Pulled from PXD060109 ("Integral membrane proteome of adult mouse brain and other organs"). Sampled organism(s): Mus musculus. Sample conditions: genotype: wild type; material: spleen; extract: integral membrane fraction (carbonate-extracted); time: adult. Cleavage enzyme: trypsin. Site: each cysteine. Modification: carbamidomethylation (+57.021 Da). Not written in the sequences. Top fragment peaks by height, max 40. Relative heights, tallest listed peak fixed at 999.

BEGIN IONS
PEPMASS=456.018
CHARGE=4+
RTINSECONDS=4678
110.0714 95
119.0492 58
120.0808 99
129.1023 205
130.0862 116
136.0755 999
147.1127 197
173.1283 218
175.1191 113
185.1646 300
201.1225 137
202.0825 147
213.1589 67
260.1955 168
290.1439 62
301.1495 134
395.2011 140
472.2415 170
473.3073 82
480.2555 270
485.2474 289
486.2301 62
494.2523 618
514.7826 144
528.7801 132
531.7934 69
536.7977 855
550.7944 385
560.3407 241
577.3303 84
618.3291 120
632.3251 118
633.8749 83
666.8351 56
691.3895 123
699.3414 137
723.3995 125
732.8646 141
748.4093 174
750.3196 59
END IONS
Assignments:
- 175.1191: y1
- 577.3303: y9^2
- 633.8749: y10^2
- 691.3895: y11^2
- 748.4093: y12^2
- 213.1589: b2
- 185.1646: a2
- 110.0714: imm. H
- 136.0755: imm. Y
Best hit: LVINDLTYHVRPPKR
Certainty: fairly confident
Could also be: nothing close
Share of listed intensity explained: 26%
Backbone bonds with an ion: 6 of 14
Measured neutral mass: 1820.043 Da
Order not fixed by the main ion series: L1-V2, T7-K14
Apparently also in the isolation window: AREEFRPTIYSNVIK [z=4] - y1 147.1127, y2 260.1955, y4 473.3073, b4 486.2301, y5 560.3407, y6 723.3995